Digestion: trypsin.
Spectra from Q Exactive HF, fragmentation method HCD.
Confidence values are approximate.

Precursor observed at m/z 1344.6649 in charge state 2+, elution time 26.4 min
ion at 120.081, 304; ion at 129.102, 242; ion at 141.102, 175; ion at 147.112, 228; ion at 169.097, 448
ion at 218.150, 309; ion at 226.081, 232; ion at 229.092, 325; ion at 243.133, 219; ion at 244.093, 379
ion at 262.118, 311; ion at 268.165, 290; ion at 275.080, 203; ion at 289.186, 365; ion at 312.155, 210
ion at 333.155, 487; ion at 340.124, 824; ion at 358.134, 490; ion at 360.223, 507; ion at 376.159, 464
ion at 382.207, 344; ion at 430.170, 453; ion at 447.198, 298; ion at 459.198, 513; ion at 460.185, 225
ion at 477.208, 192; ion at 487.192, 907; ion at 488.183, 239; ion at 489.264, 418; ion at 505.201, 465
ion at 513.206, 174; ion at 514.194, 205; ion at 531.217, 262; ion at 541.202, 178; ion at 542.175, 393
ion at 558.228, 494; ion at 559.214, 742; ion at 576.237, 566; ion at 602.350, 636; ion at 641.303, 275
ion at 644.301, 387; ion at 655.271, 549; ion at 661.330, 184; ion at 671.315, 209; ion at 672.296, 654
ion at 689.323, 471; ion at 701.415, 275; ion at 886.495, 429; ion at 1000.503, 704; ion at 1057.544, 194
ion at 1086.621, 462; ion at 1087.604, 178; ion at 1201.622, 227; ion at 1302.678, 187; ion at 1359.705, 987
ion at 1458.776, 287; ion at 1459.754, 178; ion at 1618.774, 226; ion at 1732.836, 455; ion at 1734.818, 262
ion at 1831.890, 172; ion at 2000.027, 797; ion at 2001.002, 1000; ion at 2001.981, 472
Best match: ENNFALPAVNC(cam)VGTDSINAVLEAAAK 99%
PTMs: carbamidomethylation on C11; Molecular formula: C115H186N32O40S; Monoisotopic mass: 2687.3225 Da; Error: -2.7 ppm; Share of listed intensity explained: 76%; Bonds covered: 20 of 25; Stretches of unproven order: E1-N2, P7-A8, N10-C11, S16-I17, N18-A19
Interpreted peaks:
| m/z | ion |
|---|---|
| 120.081 | imm(F) |
| 129.102 | y1-H2O |
| 141.102 | int. PA-CO |
| 147.112 | y1 |
| 169.097 | int. PA |
| 218.150 | y2 |
| 226.081 | b2-H2O |
| 229.092 | int. NN |
| 243.133 | int. LE |
| 244.093 | b2 |
| 262.118 | int. NF |
| 268.165 | int. PAV |
| 275.080 | int. NC(cam) |
| 289.186 | y3 |
| 333.155 | int. NFA |
| 340.124 | b3-H2O |
| 358.134 | b3 |
| 360.223 | y4 |
| 376.159 | int. NNF |
| 382.207 | int. PAVN |
| 447.198 | int. NNFA |
| 477.208 | a4 |
| 487.192 | b4-H2O |
| 488.183 | b4-NH3 |
| 489.264 | y5 |
| 505.201 | b4 |
| 558.228 | b5-H2O |
| 559.214 | b5-NH3 |
| 576.237 | b5 |
| 602.350 | y6 |
| 641.303 | int. PAVNC(cam)V |
| 661.330 | a6 |
| 671.315 | b6-H2O |
| 672.296 | b6-NH3 |
| 689.323 | b6 |
| 701.415 | y7 |
| 886.495 | y9 |
| 1000.503 | y20++ |
| 1086.621 | y11 |
| 1201.622 | y12 |
| 1302.678 | y13 |
| 1359.705 | y14 |
| 1458.776 | y15 |
| 1732.836 | y17 |
| 1831.890 | y18 |
| 2000.027 | y20 |